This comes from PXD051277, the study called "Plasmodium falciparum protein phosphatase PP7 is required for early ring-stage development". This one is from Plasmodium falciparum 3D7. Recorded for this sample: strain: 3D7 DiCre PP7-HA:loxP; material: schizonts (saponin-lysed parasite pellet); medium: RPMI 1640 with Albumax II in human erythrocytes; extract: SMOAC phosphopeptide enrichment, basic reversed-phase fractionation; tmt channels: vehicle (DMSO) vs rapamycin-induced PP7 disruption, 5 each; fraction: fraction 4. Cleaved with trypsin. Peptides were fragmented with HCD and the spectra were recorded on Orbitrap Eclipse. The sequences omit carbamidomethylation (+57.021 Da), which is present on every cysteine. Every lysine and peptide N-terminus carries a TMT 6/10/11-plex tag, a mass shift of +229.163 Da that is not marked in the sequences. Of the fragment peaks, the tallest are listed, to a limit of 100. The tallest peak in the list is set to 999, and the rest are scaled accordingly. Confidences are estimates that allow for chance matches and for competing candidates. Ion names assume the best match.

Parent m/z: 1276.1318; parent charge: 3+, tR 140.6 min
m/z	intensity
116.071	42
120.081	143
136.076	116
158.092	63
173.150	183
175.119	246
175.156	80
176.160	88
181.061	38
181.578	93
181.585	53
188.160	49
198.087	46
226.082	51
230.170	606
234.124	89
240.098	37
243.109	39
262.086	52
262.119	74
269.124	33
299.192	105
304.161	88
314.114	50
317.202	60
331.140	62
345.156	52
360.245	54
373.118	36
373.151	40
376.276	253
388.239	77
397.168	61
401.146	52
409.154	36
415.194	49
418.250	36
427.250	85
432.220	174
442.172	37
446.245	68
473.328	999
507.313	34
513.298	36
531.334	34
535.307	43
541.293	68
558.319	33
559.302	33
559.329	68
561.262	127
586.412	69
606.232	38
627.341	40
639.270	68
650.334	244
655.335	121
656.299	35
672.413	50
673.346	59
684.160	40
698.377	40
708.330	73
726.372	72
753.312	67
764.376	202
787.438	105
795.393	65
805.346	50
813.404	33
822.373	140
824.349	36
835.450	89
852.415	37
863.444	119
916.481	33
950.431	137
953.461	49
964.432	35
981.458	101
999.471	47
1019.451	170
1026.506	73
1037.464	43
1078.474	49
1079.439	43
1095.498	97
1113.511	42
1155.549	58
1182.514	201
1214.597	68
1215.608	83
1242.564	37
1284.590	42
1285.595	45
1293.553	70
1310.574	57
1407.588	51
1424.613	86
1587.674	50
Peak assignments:
mz,ion
175.12,y1 +R
304.16,y2 +E
432.22,y3 +Q
561.26,y4 +E
708.33,y5 +F
822.37,y6 +N
950.43,y8 +GA
397.17,b1 +S[Phospho]
639.27,b3 +QN
753.31,b4 +N
824.35,b5 +A
158.09,y1-NH3
415.19,y3-NH3
805.35,y6-NH3
1019.45,y9-H3PO4
1182.51,y10-H3PO4
1310.57,y11-H3PO4
1424.61,y12-H3PO4
427.25,b2-H3PO4
541.29,b3-H3PO4
655.34,b4-H3PO4
726.37,b5-H3PO4
813.40,b6-H3PO4
999.47,b8-H3PO4
1079.44,b8-H2O
1113.51,b9-H3PO4
243.11,GAN internal
409.15,M[Oxidation]NF internal
120.08,imm. F
136.08,imm. Y
230.17,intact tag
Possible peptides: {"S[Phospho]QNNASGENFS[Phospho]QM[Oxidation]NFY[Phospho]NQYS[Phospho]GANFEQER": "fairly confident, 90%", "S[Phospho]QNNAS[Phospho]GENFS[Phospho]QM[Oxidation]NFYNQYS[Phospho]GANFEQER": "doubtful, 5%"}
Same sequence; the site is what is uncertain.
Formula: C145[13C]4H217N42[15N]O66P4S | Monoisotopic mass: 3825.3722 Da | Share of listed intensity explained: 38% | Bonds covered: 11 of 27 | Organism: Plasmodium falciparum | Order not fixed by the main ion series: Q2-N3, S6-S20, G21-A22